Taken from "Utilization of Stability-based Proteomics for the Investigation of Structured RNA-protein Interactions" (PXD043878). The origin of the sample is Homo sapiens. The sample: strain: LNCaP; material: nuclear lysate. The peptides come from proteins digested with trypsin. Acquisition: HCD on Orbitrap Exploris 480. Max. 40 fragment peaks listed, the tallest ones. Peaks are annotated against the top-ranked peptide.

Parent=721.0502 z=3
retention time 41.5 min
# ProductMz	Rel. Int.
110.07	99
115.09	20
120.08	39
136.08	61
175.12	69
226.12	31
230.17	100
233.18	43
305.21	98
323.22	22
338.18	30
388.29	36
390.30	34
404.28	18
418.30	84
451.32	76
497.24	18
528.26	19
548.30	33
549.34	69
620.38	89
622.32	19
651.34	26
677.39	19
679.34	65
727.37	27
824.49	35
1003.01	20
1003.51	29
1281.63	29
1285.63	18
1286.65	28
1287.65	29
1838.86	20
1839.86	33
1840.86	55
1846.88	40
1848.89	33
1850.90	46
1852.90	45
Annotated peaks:
ion	m/z
y1	451.32
y4	824.49
b3	548.30
b4	679.34
a4	651.34
imm. F	120.08
imm. Y	136.08
intact tag	305.21
Proposed sequence: [TMTpro]-GEGMPQYRNPFEK[TMTpro]
Estimated confidence: 0.90
Elemental formula: C84[13C]14H151N21[15N]4O27S; Intensity explained: 25%; Protein match: DnaJ homolog subfamily A member 2 (DNAJA2, O60884); Protein positions: 314-326; Species: Homo sapiens; Neutral mass: 2160.129 Da